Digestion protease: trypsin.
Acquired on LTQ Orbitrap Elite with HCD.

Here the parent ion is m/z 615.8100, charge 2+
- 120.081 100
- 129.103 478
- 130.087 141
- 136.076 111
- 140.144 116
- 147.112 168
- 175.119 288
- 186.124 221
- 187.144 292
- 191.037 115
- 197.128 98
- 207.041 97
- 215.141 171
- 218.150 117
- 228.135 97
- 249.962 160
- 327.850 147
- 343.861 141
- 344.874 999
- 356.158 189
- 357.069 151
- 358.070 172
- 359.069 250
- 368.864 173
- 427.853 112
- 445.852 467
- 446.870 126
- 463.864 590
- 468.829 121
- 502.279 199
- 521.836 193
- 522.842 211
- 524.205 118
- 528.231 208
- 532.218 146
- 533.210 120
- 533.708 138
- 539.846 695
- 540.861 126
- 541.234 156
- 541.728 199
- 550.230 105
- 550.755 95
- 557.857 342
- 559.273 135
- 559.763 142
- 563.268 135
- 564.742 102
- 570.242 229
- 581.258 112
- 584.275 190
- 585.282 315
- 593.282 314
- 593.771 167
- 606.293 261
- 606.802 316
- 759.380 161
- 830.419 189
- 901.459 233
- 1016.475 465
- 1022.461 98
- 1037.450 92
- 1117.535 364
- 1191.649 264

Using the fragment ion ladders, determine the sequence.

The precursor appears at m/z 615.8100 with charge 2+; its neutral mass is 1229.605 Da.

y ions in order from the C-terminus, measured from water plus a proton (19.018):
y1 147.112: +128.094 = K
y2 218.150: +71.038 = A
y4 502.279: +284.129 = a gap that may be F + H (this step gives no order)
y6 759.380: +257.101 = a gap that may be A + W, or C(+57.02) + P, or E + Q (this step gives no order)
y7 830.419: +71.039 = A
y8 901.459: +71.040 = A
y9 1016.475: +115.016 = D
y10 1117.535: +101.060 = T
What is left from the last y ion to MH+: 113.08 = L/I

Combined: LTDAA<gap 257.101><gap 284.129>AK. These steps give only the mass of each gap. L = Leu or Ile.

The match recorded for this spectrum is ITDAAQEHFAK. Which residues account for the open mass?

257.101: QE, 257.101 by calculation
284.129: HF, 284.127 by calculation
The peptide's calculated mass is 1229.604 Da.

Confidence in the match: secure
Fragment annotation: imm. F = 120.081, y1-18 = 129.103, y1-17 = 130.087, y1 = 147.112, a2 = 187.144, b2-18 = 197.128, b2 = 215.141, y2 = 218.150, y4 = 502.279, y10-17(2+) = 550.755, y10(2+) = 559.273, parent-18(2+) = 606.802, y6 = 759.380, y7 = 830.419, y8 = 901.459, y9 = 1016.475, y10 = 1117.535